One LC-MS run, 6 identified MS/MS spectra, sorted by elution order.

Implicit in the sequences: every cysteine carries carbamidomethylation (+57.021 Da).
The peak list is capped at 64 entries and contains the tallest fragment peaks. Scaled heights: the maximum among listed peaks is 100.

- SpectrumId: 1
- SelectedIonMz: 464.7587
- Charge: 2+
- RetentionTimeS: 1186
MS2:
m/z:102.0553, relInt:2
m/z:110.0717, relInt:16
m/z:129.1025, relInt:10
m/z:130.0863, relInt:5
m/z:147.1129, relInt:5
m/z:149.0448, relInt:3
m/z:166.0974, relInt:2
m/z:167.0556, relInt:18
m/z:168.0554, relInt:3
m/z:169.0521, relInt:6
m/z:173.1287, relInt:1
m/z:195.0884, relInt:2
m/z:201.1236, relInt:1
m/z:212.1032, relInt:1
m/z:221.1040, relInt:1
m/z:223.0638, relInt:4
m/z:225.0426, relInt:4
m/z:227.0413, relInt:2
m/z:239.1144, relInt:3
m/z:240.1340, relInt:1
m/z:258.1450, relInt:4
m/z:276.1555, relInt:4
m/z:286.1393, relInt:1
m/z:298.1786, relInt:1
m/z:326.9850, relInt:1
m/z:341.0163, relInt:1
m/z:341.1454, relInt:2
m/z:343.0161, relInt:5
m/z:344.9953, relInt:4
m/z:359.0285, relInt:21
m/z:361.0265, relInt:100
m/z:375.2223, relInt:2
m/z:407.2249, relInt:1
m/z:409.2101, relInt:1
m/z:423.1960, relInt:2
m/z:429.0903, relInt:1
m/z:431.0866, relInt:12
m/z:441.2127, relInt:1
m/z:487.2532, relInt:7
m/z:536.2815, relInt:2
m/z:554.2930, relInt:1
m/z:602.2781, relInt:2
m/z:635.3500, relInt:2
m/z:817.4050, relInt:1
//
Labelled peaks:
102.0553 imm E
110.0717 imm H
129.1025 y1-H2O
130.0863 y1-NH3
147.1129 y1
212.1032 b4-H2O++
239.1144 b2
258.1450 y2-H2O
276.1555 y2
375.2223 y3
423.1960 b4-H2O
441.2127 b4
536.2815 b5-H2O
554.2930 b5
635.3500 b6-H2O
Best match: HTTTIVEK - 99%
Molecular formula: C40H69N11O14
Bonds covered: 5 of 7
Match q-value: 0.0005
Measured neutral mass: 927.503 Da
Peptide ends: one end was not made by the enzyme
Residues the ladder does not order: H1-T2

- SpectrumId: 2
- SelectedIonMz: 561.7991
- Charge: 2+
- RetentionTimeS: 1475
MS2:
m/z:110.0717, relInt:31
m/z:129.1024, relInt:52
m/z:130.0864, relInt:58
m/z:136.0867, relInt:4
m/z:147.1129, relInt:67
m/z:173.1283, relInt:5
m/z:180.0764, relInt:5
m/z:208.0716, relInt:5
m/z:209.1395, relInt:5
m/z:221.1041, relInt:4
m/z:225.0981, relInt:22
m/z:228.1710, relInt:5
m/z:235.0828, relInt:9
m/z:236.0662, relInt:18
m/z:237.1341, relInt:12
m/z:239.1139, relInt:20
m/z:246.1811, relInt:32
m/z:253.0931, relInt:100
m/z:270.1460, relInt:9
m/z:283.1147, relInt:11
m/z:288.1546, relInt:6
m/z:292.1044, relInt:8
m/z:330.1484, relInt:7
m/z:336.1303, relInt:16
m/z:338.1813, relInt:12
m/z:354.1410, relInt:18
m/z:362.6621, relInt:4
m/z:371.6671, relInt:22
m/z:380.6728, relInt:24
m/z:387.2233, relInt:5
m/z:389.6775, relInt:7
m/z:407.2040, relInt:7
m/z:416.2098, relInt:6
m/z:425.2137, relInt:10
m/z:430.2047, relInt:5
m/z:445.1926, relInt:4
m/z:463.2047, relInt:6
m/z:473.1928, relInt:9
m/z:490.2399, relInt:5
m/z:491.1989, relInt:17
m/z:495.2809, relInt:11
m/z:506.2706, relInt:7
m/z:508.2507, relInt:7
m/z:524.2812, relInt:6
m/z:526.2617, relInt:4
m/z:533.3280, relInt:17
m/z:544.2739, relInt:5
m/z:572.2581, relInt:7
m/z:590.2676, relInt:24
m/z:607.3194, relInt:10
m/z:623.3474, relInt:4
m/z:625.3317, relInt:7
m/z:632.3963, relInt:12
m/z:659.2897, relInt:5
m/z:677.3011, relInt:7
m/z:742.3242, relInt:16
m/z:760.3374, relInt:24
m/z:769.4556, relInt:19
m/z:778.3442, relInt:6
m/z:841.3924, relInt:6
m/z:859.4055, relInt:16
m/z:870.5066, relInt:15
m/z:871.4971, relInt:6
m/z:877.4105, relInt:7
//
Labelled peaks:
110.0717 imm H
129.1024 y1-H2O
130.0864 y1-NH3
147.1129 y1
209.1395 int. HV-CO
221.1041 int. HT-H2O
225.0981 a2
228.1710 y2-H2O
235.0828 b2-H2O
237.1341 int. HV
239.1139 int. HT
246.1811 y2
253.0931 b2
270.1460 int. VST-H2O
288.1546 int. VST
330.1484 b6-H2O++
336.1303 b3-H2O
338.1813 int. THV
354.1410 b3
380.6728 b7-H2O++
387.2233 int. VSTV
389.6775 b7++
425.2137 int. THVS
430.2047 b8-H2O++
463.2047 a4
473.1928 b4-H2O
491.1989 b4
495.2809 y9-H2O++
533.3280 y5
572.2581 b5-H2O
590.2676 b5
632.3963 y6
659.2897 b6-H2O
677.3011 b6
760.3374 b7-H2O
769.4556 y7
778.3442 b7
859.4055 b8-H2O
870.5066 y8
877.4105 b8
Best match: DHTHVSTVVK - 99%
Molecular formula: C48H79N15O16
Bonds covered: 8 of 9
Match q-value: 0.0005
Measured neutral mass: 1121.584 Da
Peptide ends: one end was not made by the enzyme
Residues the ladder does not order: D1-H2

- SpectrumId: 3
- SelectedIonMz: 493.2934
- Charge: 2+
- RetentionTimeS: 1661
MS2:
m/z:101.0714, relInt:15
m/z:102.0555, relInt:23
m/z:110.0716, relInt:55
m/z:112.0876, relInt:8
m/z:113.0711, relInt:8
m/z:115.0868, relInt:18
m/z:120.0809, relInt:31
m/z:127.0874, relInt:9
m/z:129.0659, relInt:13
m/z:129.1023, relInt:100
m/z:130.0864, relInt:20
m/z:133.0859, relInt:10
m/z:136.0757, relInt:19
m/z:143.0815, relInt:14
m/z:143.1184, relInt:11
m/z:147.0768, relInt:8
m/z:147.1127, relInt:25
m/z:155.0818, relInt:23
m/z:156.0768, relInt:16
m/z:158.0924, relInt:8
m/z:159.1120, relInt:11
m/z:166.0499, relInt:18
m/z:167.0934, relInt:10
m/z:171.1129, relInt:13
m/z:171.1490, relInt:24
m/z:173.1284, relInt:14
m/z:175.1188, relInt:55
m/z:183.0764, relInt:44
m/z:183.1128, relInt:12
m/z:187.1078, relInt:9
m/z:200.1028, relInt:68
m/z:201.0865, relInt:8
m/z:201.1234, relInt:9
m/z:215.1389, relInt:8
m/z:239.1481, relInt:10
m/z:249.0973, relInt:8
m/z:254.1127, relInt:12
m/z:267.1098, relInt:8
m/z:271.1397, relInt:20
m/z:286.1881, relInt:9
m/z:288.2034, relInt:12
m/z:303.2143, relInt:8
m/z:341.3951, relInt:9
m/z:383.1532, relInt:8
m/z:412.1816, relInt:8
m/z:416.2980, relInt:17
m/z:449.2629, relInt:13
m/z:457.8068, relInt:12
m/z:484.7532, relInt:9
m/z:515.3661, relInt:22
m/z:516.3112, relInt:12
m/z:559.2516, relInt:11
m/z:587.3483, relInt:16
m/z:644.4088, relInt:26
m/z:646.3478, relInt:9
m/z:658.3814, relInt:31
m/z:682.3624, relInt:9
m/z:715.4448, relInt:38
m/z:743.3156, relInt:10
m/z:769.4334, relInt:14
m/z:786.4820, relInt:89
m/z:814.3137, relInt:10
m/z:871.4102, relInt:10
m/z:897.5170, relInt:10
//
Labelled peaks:
101.0714 imm Q
102.0555 imm E
112.0876 imm R-NH3
129.1023 y1-H2O
130.0864 y1-NH3
147.1127 y1
183.0764 b2-NH3
200.1028 b2
254.1127 b3-NH3
271.1397 b3
286.1881 y2-NH3
303.2143 y2
416.2980 y3
449.2629 y8-NH3++
515.3661 y4
644.4088 y5
715.4448 y6
786.4820 y7
897.5170 y8-NH3
Best match: AQAAEVLRK - 99%
Molecular formula: C42H76N14O13
Bonds covered: 7 of 8
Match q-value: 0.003
Measured neutral mass: 984.572 Da
Peptide ends: one end was not made by the enzyme
Residues the ladder does not order: A1-Q2

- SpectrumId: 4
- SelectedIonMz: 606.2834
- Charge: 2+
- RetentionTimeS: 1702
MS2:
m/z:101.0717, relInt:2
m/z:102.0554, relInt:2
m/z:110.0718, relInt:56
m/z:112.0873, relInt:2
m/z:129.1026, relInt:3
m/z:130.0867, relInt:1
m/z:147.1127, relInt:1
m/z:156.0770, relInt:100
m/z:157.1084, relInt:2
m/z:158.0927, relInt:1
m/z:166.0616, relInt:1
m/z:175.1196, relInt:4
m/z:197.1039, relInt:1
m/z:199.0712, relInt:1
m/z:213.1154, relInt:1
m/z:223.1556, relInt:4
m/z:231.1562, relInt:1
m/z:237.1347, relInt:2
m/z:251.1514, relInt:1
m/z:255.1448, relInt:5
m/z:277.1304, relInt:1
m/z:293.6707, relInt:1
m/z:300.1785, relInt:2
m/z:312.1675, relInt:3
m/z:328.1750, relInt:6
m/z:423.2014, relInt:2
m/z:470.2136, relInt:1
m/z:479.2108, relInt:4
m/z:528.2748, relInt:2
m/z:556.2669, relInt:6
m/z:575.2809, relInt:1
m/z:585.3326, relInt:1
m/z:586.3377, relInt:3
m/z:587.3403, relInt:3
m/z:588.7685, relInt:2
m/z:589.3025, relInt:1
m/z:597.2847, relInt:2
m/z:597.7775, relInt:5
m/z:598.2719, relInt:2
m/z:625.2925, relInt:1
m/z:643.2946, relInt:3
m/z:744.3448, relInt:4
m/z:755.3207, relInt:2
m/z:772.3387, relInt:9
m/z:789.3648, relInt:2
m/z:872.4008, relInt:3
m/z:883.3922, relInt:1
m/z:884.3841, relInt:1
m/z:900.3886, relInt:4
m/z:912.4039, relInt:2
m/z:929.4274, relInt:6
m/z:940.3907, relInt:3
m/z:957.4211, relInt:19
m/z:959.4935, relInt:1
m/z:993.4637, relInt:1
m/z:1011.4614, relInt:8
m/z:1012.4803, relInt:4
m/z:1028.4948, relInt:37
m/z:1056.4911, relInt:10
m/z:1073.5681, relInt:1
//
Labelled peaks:
101.0717 imm Q
102.0554 imm E
110.0718 imm H
112.0873 imm R-NH3
156.0770 y1
197.1039 b2-NH3
237.1347 y2-H2O
255.1448 y2
300.1785 a3
312.1675 y3
328.1750 b3
423.2014 y4-NH3
470.2136 b9-H2O++
479.2108 b9++
528.2748 a5
556.2669 b5
597.2847 parent-H2O++
597.7775 parent-NH3++
625.2925 b6-H2O
643.2946 b6
744.3448 a7
755.3207 b7-NH3
772.3387 b7
872.4008 a8
884.3841 y8
900.3886 b8
929.4274 a9
940.3907 b9-NH3
957.4211 b9
1028.4948 a10
1056.4911 b10
Best match: RGNPMSEQGVH - 99%
Molecular formula: C48H78N18O17S
Bonds covered: 7 of 10
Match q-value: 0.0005
Measured neutral mass: 1210.552 Da
Peptide ends: one end was not made by the enzyme
Residues the ladder does not order: R1-N3, P4-M5

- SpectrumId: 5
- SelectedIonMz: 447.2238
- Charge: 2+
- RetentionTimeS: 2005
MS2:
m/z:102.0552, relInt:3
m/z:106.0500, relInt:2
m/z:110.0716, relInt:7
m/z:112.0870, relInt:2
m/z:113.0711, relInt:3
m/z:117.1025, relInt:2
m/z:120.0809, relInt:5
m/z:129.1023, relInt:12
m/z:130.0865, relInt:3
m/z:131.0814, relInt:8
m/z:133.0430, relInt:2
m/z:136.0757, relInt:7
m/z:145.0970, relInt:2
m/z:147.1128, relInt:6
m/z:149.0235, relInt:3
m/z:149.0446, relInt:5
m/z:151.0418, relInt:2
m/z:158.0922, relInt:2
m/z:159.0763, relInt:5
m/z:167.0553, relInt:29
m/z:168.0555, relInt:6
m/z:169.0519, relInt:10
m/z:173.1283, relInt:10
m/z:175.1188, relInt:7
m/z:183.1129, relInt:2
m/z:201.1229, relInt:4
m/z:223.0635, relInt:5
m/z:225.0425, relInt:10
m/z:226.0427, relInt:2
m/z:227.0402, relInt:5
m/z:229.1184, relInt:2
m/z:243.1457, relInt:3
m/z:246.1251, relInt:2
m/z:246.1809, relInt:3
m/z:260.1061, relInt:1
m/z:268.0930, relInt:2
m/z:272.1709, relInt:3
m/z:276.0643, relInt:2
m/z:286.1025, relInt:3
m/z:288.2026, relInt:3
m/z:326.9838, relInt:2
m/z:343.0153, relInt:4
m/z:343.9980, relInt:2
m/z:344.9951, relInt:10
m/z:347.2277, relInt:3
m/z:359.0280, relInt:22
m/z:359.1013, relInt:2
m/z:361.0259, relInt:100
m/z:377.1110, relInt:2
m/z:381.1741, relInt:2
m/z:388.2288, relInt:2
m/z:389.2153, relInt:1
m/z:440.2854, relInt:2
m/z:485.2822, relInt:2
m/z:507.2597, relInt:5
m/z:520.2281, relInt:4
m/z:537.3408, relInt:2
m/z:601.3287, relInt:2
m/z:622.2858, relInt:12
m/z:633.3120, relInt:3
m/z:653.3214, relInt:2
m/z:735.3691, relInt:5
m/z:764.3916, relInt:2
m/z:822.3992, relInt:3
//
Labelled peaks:
129.1023 y1-H2O
130.0865 y1-NH3
131.0814 a2
133.0430 imm C(cam)
147.1128 y1
159.0763 b2
246.1809 y2
347.2277 y3
507.2597 y4
622.2858 y5
735.3691 y6
822.3992 y7
Best match: ASLDCTVK - 90%
Molecular formula: C36H64N10O14S
Bonds covered: 7 of 7
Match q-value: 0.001
Measured neutral mass: 892.433 Da
Peptide ends: one end was not made by the enzyme
Residues the ladder does not order: none

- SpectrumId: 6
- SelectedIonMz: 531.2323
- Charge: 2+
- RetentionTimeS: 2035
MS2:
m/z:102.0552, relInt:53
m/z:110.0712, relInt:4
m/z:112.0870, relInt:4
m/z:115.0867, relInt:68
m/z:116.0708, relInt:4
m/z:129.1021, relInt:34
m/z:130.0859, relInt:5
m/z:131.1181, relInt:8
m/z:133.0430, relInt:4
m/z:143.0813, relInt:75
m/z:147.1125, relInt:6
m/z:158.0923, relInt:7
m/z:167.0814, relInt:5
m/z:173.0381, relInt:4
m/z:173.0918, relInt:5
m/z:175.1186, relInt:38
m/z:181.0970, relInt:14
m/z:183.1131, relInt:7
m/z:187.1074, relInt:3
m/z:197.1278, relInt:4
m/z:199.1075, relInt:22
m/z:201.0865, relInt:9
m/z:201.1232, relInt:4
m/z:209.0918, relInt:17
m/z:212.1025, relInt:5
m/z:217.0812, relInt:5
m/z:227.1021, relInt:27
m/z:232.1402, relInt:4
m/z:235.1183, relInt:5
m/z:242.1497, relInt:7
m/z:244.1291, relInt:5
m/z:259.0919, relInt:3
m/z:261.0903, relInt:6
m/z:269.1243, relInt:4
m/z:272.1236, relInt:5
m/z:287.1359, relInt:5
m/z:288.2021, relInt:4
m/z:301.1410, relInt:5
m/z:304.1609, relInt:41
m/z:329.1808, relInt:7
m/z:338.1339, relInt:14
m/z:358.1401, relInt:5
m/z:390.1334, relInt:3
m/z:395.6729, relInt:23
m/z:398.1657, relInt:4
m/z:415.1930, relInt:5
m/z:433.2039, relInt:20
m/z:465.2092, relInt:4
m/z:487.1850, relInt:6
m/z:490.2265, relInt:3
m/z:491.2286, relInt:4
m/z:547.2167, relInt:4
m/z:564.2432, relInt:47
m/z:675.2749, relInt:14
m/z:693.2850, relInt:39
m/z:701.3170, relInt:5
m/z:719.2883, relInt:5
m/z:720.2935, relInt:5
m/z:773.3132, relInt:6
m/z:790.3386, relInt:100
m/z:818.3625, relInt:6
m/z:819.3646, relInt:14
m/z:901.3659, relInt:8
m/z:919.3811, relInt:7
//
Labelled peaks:
102.0552 imm E
112.0870 imm R-NH3
115.0867 a2
143.0813 b2
158.0923 y1-NH3
173.0918 int. AE-CO
175.1186 y1
199.1075 int. EP-CO
201.0865 int. AE
209.0918 int. EP-H2O
227.1021 int. EP
244.1291 a3
259.0919 int. EE
261.0903 int. EM
272.1236 b3
287.1359 y2-NH3
304.1609 y2
358.1401 int. PEM
390.1334 int. EME
395.6729 y6++
415.1930 y3-H2O
433.2039 y3
487.1850 int. EPEM
547.2167 y4-NH3
564.2432 y4
675.2749 y5-H2O
693.2850 y5
773.3132 y6-NH3
790.3386 y6
901.3659 y7-H2O
919.3811 y7
Best match: AAEPEMEER - 99%
Molecular formula: C42H68N12O18S
Bonds covered: 7 of 8
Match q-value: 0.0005
Measured neutral mass: 1060.450 Da
Peptide ends: one end was not made by the enzyme
Residues the ladder does not order: none

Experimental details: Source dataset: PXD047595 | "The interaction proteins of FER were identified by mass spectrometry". Derived from Arabidopsis thaliana. Bead-bound IP proteins denatured in GdmCl, filter-aided (10 kDa) trypsin digestion, C18 StageTip desalting; nano-LC C18 90 min gradient on Q Exactive Plus, top-20 DDA HCD. The sample: genotype: FER-GFP transgenic; treatment: FER-GFP pull-down. Proteolysis was carried out with trypsin. For these measurements the instrument was Q Exactive Plus and fragmentation was done by HCD.